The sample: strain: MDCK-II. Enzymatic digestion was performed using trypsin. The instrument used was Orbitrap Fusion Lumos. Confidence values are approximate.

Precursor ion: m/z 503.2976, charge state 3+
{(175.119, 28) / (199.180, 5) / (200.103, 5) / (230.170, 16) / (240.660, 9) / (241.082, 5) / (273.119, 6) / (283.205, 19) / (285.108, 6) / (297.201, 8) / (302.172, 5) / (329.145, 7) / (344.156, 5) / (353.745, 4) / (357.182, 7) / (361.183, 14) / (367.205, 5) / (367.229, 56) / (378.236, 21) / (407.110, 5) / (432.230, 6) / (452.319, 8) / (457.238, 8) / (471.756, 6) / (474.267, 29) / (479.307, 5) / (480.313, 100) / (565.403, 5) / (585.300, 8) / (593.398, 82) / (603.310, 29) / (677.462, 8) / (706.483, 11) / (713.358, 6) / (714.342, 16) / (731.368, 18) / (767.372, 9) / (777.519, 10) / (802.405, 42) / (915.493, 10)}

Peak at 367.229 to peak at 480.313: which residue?
Observed difference: 113.084. Matching residue: leucine or isoleucine (L/I). Residue mass: 113.084.

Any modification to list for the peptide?
Yes. Modification entry: a TMT 6/10/11-plex tag on the N-terminus.

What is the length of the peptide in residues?
Peptide length = 11 residues.

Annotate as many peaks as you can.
{"175.119": "y1", "200.103": "internal-AQ", "230.170": "tag ion", "240.660": "b2 2+", "273.119": "y2-NH3", "297.201": "b3 2+", "329.145": "internal-AQE", "344.156": "y3-NH3", "353.745": "b4 2+", "357.182": "y6-H2O 2+", "361.183": "y3", "367.229": "b1", "452.319": "a2", "457.238": "y4-NH3", "474.267": "y4", "480.313": "b2", "565.403": "a3", "585.300": "y5-H2O", "593.398": "b3", "603.310": "y5", "706.483": "b4", "713.358": "y6-H2O", "714.342": "y6-NH3", "731.368": "y6", "777.519": "b5", "802.405": "y7", "915.493": "y8"}

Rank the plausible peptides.
  (tmt)-HLLIAQELADR, 99%

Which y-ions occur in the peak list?
y1, y3, y4, y5, y6, y7 and y8.

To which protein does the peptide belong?
G-protein-signaling modulator 1 (GPSM1, A0A8I3MS01), residues 470 to 480; number of other genes with the same peptide: 4.